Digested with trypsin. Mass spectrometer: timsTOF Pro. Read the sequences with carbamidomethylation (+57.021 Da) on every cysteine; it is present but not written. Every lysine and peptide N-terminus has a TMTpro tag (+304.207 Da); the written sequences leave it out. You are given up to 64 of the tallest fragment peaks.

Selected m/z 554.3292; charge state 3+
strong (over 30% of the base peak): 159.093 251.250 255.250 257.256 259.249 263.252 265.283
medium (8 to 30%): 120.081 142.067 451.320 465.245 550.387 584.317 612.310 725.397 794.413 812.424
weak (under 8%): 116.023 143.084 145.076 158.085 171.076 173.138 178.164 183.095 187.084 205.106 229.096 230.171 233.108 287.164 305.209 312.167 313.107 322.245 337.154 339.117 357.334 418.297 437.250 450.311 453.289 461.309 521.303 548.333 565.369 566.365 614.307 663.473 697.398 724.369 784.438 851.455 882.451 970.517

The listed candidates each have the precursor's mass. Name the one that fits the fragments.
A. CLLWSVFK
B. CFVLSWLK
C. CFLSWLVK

Pick C, CFLSWLVK. Matched b and y ion counts: 2 for A, 3 for B and 7 for C.

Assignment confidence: secure, 99%
Assignments:
ion	m/z
y1 +K	451.320
y2 +V	550.387
y3 +L	663.473
b1 +C	465.245
b2 +F	612.310
b3 +L	725.397
b4 +S	812.424
b4-H2O	794.413
a1	437.250
a2	584.317
a3	697.398
a4	784.438
Imm-F	120.081
Imm-W	159.093